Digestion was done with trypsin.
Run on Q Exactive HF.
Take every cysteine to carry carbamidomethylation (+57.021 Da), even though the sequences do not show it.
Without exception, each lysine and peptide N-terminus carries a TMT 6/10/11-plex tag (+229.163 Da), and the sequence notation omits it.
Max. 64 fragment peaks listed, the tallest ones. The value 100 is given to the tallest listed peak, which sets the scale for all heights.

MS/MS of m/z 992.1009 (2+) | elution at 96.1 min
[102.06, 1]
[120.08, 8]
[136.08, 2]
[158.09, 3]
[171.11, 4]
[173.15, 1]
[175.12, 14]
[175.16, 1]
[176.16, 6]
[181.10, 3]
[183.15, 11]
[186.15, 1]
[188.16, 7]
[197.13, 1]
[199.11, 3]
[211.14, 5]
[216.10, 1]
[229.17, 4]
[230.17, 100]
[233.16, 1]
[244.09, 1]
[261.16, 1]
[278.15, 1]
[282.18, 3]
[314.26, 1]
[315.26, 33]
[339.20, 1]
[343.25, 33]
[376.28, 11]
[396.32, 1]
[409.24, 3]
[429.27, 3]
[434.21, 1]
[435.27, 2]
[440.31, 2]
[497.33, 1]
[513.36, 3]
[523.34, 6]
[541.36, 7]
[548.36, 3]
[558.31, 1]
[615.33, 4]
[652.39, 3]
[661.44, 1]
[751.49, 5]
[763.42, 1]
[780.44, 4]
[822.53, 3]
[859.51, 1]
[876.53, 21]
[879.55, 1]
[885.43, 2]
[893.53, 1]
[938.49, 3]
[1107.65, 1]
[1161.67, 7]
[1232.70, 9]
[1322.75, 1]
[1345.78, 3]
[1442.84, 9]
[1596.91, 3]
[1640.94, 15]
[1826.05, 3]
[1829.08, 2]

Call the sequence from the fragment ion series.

Given a precursor m/z of 992.1009 and a charge of 2+, the neutral mass equals 1982.187 Da.

Series: y; read from: C-terminus; start: water plus a proton (19.018):
y1 175.12: +156.10 = R
y3 435.27: +260.15 = a mass that would fit F + L/I
y4 548.36: +113.09 = L/I
y5 661.44: +113.08 = L/I
y7 876.53: +215.09 = a mass that would fit N + T, or Q + S
y(n) 1161.67: +285.14 = a mass that would fit E + R, or V + W
y(n) 1232.70: +71.03 = A
y(n) 1345.78: +113.08 = L/I
y(n) 1442.84: +97.06 = P
y(n) 1640.94: +198.10 = a mass that would fit P + T
Between the last y ion and the whole peptide (MH+): 342.25 = L/I with the terminal +229.16

b-ion ladder, read starting at the N-terminus, from a single proton (1.007):
b1 343.25: +342.24 = L/I with the terminal +229.16
b2 440.31: +97.06 = P
b3 541.36: +101.05 = T
b5 751.49: +210.13 = a mass that would fit L/I + P
b6 822.53: +71.04 = A
b7 879.55: +57.02 = G
b9 1107.65: +228.10 = a mass that would fit D + L/I, or E + V, or M + P, or N + N
b11 1322.75: +215.10 = a mass that would fit N + T, or Q + S

Putting the steps together: LPTPLAG{228.10}{215.10}LL{260.15}R. This is not a full sequence. I and L are not distinguished.

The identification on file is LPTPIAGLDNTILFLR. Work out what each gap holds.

228.10 = LD (calculated 228.111)
215.10 = NT (calculated 215.091)
260.15 = FL (calculated 260.152)
Peptide mass: 1982.177 Da (calculated).

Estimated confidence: 0.99
Annotated peaks: 120.08 (immonium F) | 158.09 (y_1-NH3) | 171.11 (int GL) | 175.12 (y_1) | 181.10 (int PT-H2O) | 183.15 (int PI-CO) | 199.11 (int PT) | 211.14 (int PI) | 216.10 (int NT) | 230.17 (tag ion) | 233.16 (int LF-CO) | 261.16 (int LF) | 282.18 (int PIA) | 315.26 (a_1) | 339.20 (int PIAG) | 343.25 (b_1) | 409.24 (int PTPI) | 435.27 (y_3) | 440.31 (b_2) | 513.36 (a_3) | 523.34 (b_3-H2O) | 541.36 (b_3) | 548.36 (y_4) | 661.44 (y_5) | 751.49 (b_5) | 822.53 (b_6) | 859.51 (y_7-NH3) | 876.53 (y_7) | 879.55 (b_7) | 1107.65 (b_9) | 1161.67 (y_10) | 1232.70 (y_11) | 1322.75 (b_11) | 1345.78 (y_12) | 1442.84 (y_13) | 1640.94 (y_15)